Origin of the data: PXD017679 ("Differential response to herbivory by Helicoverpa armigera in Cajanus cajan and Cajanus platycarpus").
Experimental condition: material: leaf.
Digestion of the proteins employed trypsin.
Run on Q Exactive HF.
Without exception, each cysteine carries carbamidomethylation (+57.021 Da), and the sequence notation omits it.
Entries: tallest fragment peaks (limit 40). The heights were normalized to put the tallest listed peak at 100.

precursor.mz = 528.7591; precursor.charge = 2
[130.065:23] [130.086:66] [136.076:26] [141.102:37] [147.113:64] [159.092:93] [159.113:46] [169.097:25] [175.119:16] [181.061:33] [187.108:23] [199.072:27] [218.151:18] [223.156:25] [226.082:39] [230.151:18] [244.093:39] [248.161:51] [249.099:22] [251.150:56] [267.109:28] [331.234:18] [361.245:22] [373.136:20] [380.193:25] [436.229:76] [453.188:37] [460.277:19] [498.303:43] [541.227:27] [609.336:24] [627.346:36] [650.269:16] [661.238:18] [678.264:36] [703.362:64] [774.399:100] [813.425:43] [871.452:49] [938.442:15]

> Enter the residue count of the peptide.
Its length is 8 residues.

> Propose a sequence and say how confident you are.
ENWEHLTK
Confidence: confident

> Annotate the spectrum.
130.09 = y1-NH3, 147.11 = y1, 159.09 = imm. W, 226.08 = b2-H2O, 230.15 = y2-H2O, 244.09 = b2, 248.16 = y2, 361.25 = y3, 380.19 = int(EHL), 453.19 = int(WEH), 498.30 = y4, 609.34 = y5-H2O, 627.35 = y5, 678.26 = b5-H2O, 813.43 = y6

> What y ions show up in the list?
y1, y2, y3, y4, y5 and y6.